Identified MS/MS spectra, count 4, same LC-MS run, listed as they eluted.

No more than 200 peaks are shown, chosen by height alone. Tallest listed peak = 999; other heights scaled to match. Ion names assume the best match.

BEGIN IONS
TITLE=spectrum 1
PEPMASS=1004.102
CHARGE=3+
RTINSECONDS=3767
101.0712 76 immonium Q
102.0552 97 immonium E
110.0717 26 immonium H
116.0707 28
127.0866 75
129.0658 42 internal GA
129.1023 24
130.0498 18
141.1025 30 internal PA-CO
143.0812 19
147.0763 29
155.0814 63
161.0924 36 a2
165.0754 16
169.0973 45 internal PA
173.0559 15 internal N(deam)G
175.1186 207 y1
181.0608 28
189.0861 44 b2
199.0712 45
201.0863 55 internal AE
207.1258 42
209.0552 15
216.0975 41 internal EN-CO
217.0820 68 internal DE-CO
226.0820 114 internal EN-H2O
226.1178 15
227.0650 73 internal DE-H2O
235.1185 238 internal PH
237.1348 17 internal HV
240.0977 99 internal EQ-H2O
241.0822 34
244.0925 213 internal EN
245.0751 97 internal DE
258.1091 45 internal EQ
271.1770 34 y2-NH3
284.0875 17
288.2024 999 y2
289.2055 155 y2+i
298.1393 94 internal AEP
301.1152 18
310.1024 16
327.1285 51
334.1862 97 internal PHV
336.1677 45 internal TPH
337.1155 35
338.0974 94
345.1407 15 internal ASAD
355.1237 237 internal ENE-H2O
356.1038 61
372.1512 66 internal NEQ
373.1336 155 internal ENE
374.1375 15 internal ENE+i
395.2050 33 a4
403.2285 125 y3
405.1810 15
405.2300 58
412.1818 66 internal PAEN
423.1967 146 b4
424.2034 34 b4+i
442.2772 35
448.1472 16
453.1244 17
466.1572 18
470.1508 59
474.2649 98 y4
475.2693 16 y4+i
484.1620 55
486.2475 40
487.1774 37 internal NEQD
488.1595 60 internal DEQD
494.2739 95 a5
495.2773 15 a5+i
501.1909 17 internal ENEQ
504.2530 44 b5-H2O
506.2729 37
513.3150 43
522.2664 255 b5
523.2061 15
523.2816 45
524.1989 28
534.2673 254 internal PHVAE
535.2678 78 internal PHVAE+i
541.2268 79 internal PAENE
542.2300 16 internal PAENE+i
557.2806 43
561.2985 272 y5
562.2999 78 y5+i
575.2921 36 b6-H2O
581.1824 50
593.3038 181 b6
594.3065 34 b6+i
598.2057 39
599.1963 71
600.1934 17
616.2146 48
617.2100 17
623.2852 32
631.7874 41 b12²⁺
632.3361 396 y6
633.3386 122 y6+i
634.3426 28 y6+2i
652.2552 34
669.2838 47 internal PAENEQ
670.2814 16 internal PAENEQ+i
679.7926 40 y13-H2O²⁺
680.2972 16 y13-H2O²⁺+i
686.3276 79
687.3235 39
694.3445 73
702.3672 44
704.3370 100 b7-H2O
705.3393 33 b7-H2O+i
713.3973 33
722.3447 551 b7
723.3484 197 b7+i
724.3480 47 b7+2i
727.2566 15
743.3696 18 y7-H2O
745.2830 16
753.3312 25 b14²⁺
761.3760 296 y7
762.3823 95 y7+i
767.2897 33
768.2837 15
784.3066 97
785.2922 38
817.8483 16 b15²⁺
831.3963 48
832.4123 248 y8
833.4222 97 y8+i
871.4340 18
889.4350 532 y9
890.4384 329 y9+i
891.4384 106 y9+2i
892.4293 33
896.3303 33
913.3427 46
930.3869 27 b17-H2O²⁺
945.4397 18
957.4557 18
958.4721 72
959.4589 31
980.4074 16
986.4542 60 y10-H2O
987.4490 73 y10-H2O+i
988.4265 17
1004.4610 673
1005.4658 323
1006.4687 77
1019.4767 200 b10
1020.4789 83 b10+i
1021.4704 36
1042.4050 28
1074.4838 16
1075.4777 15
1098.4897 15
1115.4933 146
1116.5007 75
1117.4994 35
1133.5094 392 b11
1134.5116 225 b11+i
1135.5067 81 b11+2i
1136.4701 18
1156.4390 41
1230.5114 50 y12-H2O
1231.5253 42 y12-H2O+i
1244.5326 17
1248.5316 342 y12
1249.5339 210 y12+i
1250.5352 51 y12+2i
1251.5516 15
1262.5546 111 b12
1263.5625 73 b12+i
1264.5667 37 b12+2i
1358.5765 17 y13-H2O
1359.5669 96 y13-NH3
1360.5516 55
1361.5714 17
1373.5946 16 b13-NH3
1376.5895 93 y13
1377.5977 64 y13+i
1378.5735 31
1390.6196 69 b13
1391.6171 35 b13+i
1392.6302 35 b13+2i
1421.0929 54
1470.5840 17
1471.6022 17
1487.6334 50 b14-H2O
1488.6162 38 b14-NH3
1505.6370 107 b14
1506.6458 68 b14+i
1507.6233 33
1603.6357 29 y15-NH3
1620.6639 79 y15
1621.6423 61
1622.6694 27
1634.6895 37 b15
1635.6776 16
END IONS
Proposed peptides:
1) STPHVAEPAENEQDEQDEN(deam)GAEASADLR	almost certain
Modifications: deamidation on N19
Matched intensity: 74%
From protein: Moesin (MSN, P26038)
Position in protein: 468-495
Species: Homo sapiens

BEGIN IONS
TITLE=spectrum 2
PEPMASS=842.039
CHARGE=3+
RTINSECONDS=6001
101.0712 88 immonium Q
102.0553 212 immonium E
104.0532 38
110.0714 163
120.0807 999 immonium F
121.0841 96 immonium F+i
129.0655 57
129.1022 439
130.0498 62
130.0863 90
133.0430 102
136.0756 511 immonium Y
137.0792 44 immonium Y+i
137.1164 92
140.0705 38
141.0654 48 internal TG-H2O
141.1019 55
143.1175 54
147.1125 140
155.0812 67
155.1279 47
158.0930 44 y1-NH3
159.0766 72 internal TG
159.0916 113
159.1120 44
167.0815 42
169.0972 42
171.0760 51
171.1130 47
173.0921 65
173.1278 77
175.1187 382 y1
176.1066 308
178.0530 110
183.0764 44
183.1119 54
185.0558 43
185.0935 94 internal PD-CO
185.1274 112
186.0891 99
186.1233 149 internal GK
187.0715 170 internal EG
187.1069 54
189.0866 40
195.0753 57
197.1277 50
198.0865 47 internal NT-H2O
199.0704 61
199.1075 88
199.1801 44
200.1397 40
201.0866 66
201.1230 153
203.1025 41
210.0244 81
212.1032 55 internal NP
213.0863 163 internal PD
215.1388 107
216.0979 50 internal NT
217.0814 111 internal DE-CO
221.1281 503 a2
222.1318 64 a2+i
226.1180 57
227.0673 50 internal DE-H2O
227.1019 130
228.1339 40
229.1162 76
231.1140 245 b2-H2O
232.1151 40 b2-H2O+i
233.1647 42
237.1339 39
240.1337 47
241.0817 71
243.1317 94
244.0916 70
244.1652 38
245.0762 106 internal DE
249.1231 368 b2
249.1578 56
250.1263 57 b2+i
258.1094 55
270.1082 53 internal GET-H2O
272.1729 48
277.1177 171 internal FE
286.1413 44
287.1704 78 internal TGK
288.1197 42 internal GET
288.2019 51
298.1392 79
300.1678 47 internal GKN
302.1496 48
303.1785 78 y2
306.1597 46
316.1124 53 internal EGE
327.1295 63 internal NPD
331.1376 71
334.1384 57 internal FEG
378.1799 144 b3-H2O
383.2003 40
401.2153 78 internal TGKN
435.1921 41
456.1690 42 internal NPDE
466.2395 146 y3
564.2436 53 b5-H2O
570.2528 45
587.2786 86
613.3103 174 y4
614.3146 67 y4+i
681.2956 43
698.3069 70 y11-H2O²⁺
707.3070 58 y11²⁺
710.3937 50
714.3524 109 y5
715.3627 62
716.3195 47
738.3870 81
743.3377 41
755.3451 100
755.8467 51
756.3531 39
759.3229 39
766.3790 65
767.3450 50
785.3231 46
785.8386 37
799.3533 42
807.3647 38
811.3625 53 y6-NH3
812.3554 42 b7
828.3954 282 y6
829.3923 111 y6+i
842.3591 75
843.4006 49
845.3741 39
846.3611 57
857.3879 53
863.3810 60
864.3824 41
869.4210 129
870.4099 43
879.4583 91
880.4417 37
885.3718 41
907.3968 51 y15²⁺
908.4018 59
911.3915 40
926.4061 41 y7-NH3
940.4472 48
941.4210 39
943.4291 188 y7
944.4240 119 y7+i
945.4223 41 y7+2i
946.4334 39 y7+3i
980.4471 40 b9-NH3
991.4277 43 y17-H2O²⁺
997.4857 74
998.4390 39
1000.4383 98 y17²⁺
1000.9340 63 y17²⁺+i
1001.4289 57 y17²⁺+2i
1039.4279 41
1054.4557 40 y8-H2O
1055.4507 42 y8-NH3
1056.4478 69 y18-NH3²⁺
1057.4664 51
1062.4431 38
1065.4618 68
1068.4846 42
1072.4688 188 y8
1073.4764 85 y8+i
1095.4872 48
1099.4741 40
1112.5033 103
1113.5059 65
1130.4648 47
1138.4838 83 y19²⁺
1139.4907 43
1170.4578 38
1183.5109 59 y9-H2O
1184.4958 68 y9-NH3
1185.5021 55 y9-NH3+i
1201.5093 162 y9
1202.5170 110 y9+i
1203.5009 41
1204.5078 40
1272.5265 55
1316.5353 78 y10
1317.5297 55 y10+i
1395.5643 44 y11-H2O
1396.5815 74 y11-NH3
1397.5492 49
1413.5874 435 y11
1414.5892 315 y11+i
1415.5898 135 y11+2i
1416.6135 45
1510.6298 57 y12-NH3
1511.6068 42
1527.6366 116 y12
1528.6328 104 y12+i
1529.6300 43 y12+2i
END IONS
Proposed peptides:
1) FTFEGETGKNPDEEDNTFYQR	almost certain
Modifications: none
Matched intensity: 56%
From protein: Latexin (LXN, Q9BS40)
Position in protein: 89-109
Species: Homo sapiens

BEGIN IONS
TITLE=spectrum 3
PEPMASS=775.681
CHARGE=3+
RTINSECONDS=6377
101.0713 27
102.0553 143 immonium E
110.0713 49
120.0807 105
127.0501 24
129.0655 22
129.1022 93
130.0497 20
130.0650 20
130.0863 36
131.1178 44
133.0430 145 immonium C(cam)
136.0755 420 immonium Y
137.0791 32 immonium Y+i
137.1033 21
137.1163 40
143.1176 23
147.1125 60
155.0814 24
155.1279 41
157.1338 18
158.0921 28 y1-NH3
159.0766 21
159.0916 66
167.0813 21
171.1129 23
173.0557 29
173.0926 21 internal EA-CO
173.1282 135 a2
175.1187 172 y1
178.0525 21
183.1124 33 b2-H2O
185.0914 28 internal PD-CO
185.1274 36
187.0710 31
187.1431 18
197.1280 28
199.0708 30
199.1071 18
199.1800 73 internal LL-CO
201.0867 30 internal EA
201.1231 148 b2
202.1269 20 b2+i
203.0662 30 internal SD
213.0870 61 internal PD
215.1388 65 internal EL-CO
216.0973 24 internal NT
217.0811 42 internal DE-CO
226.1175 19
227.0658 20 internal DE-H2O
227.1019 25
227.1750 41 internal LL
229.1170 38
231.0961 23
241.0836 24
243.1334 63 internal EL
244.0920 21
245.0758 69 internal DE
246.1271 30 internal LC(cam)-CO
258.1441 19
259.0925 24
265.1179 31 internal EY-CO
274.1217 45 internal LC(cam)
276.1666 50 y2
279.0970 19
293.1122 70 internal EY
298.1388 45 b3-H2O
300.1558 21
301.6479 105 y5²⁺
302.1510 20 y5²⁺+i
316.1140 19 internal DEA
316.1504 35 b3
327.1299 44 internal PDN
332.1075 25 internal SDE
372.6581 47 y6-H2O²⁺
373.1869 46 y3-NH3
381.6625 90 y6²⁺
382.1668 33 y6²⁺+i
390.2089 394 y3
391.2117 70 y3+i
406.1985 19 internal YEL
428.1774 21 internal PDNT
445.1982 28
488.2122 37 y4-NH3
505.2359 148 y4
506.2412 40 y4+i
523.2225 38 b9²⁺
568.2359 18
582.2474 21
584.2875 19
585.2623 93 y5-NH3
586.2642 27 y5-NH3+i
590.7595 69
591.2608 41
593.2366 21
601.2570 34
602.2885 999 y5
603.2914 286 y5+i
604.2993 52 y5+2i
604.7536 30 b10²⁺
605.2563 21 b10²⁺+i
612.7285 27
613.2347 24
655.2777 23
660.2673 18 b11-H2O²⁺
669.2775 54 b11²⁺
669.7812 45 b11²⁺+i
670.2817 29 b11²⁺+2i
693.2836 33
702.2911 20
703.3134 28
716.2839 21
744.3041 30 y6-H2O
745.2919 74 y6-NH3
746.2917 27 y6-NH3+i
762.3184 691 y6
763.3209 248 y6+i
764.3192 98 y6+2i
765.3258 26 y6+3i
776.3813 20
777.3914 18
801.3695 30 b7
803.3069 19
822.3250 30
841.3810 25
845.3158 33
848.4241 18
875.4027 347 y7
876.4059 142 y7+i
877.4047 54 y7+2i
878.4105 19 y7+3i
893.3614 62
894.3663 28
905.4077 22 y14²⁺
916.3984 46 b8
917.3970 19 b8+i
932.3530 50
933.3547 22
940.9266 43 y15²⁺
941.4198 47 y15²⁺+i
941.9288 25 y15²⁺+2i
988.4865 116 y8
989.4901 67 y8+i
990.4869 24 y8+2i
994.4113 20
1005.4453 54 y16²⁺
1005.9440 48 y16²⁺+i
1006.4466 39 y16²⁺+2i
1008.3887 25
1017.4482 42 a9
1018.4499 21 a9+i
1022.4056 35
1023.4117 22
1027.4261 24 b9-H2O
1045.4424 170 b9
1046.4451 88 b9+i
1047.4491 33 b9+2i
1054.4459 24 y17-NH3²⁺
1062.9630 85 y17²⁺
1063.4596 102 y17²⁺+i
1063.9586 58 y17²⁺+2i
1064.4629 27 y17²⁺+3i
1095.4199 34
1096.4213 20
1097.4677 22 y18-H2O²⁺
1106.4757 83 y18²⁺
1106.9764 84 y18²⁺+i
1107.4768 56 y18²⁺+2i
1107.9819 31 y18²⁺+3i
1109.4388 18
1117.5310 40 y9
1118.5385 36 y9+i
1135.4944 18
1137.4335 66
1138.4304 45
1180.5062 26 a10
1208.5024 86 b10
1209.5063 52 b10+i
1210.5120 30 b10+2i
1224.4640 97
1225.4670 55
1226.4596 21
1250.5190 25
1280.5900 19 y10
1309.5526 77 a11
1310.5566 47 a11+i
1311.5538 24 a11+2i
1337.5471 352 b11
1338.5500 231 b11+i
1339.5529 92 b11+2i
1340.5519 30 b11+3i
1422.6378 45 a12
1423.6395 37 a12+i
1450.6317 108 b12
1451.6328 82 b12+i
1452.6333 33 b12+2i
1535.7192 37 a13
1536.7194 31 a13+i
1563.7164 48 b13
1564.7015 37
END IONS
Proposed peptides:
1) LSDEAERDEYELLC(cam)PDNTR	almost certain
Modifications: carbamidomethylation on C14
Matched intensity: 80%
From protein: Lactotransferrin (LTF, P02788)
Position in protein: 237-255
Species: Homo sapiens

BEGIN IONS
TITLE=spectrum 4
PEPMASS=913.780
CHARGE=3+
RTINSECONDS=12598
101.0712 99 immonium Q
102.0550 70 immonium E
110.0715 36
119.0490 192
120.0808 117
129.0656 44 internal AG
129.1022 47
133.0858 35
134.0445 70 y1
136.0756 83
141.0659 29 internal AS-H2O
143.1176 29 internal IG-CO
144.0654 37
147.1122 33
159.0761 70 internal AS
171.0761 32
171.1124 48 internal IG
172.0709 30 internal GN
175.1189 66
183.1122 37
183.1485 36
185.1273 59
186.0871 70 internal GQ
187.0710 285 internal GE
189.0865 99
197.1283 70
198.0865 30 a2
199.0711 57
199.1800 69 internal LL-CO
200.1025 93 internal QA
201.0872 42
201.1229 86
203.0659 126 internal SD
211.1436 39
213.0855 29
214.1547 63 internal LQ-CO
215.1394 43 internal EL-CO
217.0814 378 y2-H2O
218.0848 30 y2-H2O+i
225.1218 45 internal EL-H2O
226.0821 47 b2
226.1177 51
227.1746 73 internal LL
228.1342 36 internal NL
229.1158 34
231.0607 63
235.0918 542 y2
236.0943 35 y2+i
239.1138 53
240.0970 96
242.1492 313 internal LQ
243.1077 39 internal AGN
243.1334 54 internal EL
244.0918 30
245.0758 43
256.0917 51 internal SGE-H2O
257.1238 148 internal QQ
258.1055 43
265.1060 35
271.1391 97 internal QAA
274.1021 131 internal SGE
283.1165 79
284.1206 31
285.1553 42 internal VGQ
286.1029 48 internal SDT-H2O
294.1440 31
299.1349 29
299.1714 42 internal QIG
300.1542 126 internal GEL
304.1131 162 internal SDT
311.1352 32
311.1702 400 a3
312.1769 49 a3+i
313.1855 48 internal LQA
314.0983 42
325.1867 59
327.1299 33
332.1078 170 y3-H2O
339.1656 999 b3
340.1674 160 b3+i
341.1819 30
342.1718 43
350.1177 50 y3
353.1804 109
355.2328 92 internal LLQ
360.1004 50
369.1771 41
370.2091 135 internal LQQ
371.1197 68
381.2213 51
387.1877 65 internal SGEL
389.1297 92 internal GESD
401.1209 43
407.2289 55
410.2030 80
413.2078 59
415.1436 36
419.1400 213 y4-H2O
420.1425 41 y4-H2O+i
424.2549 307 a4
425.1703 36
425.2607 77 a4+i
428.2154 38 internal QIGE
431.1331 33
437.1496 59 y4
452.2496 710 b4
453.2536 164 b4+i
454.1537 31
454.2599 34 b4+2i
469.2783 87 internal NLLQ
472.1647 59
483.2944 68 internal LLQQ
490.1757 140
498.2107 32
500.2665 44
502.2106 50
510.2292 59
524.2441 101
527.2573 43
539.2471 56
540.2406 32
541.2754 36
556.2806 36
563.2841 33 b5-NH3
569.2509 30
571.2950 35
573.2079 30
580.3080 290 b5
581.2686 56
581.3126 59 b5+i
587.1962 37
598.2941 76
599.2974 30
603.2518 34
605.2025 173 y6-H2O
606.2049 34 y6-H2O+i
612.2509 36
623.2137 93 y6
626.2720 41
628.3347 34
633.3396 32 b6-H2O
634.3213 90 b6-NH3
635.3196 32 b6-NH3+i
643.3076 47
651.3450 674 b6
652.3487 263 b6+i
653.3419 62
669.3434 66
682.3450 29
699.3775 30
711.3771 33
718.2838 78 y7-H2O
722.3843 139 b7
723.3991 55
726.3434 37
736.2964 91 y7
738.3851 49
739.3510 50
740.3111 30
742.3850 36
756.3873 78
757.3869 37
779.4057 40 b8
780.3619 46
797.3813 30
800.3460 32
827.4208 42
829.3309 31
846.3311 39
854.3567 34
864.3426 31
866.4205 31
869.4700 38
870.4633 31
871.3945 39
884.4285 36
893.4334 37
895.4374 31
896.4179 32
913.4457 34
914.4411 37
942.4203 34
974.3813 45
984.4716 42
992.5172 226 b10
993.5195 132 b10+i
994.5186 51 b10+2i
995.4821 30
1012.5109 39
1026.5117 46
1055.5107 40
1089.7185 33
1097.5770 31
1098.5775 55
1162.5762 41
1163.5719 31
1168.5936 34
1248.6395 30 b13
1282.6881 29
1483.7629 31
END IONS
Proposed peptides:
1) (pyro)-QNLLQAAGNVGQASGELLQQIGESDTD	almost certain
Modifications: cyclisation to pyroglutamate on the N-terminus
Matched intensity: 64%
From protein: Talin-1 (TLN1, Q9Y490)
Position in protein: 635-661
Species: Homo sapiens

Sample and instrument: The origin of the sample is Homo sapiens. The sample: material: breast tumour tissue (FFPE) spiked with super-SILAC mix. The technique used to fragment the peptides was HCD.